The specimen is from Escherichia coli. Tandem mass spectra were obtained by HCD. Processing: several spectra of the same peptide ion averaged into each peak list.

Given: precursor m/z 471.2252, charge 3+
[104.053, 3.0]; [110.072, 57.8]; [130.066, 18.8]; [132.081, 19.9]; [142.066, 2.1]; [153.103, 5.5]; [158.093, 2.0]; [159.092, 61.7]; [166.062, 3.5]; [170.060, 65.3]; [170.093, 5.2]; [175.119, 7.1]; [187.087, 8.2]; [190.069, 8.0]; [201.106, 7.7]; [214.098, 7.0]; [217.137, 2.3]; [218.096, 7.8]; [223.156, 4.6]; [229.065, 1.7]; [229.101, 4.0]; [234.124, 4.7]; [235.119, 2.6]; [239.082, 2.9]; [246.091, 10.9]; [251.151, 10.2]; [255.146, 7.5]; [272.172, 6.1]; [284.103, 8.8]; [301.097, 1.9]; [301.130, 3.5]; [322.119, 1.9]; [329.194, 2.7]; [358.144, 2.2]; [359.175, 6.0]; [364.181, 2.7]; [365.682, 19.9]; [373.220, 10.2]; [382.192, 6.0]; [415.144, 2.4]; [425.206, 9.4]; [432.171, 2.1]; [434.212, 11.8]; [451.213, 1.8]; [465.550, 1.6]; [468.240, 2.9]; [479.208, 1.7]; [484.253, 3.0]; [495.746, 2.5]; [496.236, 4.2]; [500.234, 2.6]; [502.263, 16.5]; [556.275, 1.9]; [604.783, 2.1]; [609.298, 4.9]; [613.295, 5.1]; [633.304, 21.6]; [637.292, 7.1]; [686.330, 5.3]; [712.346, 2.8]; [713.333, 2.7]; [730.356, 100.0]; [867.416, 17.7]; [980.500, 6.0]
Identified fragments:
y(1) 175.119
y(2) 272.172
y(3) 373.220
y(4) 502.263
y(5) 633.304
y(6) 730.356
y(6)^2 365.682
y(7) 867.416
y(7)^2 434.212
y(8) 980.500
y(9)^2 556.275
y(10)^2 613.295
b(2) 301.130
b(3) 432.171
y(1)-NH3 158.093
y(2)-NH3 255.146
y(4)-H2O 484.253
y(6)-H2O 712.346
y(6)-NH3 713.333
y(7)-H2O^2 425.206
y(10)-NH3^2 604.783
b(2)-NH3 284.103
b(3)-NH3 415.144
precursor-NH3^3 465.550
internal PM-CO 201.106
internal NM-CO 218.096
internal LH-CO 223.156
internal PM 229.101
internal HP 235.119
internal NM 246.091
internal LH 251.151
internal PME 358.144
internal NML 359.175
internal MLH 382.192
internal NMLH 496.236
immonium M 104.053
immonium H 110.072
immonium W 159.092
Match: WNMLHPMETPR
Estimated probability: 99%
Calculated mass: 1410.6537 Da | Matched intensity: 70% | Bond coverage: 10 of 10